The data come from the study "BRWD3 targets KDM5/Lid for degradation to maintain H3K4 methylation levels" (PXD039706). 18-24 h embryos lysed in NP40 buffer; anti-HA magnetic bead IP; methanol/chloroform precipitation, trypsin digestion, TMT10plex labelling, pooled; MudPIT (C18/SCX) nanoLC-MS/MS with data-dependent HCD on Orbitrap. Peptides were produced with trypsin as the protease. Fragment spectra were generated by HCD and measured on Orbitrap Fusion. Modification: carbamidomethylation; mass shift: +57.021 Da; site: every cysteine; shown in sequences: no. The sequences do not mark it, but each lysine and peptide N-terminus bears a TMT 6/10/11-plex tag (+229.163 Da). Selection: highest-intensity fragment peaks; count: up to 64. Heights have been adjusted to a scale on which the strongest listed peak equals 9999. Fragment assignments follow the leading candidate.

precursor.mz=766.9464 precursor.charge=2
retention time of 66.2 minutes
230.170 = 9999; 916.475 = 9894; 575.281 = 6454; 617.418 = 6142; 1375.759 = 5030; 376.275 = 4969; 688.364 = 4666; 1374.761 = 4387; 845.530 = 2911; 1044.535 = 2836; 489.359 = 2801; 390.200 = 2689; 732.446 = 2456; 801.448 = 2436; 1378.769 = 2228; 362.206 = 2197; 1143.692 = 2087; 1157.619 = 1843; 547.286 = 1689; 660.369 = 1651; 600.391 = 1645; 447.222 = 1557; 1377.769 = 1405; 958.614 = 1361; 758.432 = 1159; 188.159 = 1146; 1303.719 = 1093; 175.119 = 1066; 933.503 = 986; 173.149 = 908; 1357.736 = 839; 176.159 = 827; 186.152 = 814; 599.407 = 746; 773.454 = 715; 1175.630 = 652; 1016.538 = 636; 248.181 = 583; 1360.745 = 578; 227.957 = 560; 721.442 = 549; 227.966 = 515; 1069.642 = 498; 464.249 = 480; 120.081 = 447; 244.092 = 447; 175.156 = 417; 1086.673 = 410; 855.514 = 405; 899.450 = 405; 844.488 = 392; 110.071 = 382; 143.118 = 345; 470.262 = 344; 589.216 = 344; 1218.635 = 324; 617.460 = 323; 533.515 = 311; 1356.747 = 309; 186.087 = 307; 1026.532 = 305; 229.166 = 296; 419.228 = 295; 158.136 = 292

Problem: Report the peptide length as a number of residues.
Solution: Residue count: 9.

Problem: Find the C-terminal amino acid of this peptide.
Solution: K = lysine.

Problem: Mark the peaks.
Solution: whole tag (230.170), b6 (916.475), b3 (575.281), y3 (617.418), y1 (376.275), b4 (688.364), y5 (845.530), b7 (1044.535), y2 (489.359), b1 (390.200), y4 (732.446), b5 (801.448), a1 (362.206), y8 (1143.692), b8 (1157.619), a3 (547.286), a4 (660.369), y3-NH3 (600.391), b2 (447.222), y6 (958.614), precursor-NH3²⁺ (758.432), y3-H2O (599.407), a5 (773.454), a7 (1016.538), y7-NH3 (1069.642), int(DQ) (244.092), y7 (1086.673), b6-NH3 (899.450), int(QLLD) (470.262), int(GQ) (186.087), b7-H2O (1026.532), a2 (419.228)

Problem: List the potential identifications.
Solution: CGQLLDQLK, probability 0.99

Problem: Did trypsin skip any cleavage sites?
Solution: None.

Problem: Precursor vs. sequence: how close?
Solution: Theoretical m/z 766.9472; mass error -1.0 ppm.

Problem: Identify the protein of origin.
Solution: 26S proteasome non-ATPase regulatory subunit 8 (Rpn12, Q9V436), residues 25 to 33.

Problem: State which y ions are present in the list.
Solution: y1, y2, y3, y4, y5, y6, y7 and y8.